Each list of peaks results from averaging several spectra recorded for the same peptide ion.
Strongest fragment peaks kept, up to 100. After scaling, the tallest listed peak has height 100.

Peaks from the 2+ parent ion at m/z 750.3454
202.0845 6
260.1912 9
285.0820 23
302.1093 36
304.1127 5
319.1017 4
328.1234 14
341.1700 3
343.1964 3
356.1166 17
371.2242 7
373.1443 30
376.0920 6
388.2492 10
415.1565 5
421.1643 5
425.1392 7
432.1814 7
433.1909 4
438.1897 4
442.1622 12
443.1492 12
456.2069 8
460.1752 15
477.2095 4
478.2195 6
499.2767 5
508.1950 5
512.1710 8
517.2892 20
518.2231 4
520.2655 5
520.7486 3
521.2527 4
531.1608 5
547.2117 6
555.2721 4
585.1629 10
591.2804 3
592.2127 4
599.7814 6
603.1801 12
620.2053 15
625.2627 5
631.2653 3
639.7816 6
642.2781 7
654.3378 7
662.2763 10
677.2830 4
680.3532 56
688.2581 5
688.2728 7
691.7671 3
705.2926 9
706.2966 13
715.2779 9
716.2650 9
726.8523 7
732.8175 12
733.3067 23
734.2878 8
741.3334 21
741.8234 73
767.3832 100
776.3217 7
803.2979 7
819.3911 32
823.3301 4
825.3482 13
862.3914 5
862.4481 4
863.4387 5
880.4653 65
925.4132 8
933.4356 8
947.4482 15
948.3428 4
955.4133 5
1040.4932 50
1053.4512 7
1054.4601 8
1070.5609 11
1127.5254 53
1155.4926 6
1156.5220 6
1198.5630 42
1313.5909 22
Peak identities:
260.19 y2 +IK
388.25 y3 +Q
517.29 y4 +E
680.35 y5 +Y
767.38 y6 +S
880.47 y7 +L
1040.49 y8 +C[+57.0215]
520.75 y8(2+)
1127.53 y9 +S
1198.56 y10 +A
599.78 y10(2+)
1313.59 y11 +D
302.11 b2 +WD
373.14 b3 +A
460.18 b4 +S
620.21 b5 +C[+57.0215]
371.22 y3-NH3
499.28 y4-H2O
862.45 y7-H2O
863.44 y7-NH3
442.16 b4-H2O
715.28 b6-H2O
432.18 a4
592.21 a5
741.33 precursor-H2O(2+)
741.82 precursor-NH3(2+)
319.10 internal ASC[+57.0215]
421.16 internal YEQ
508.20 internal SYEQ
433.19 a4 13C
Proposed peptide: WDASC[+57.0215]LSYEQIK, secure
Calculated mass: 1498.6762 Da

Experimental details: organism=Zea mays. For these spectra the fragmentation method was CID.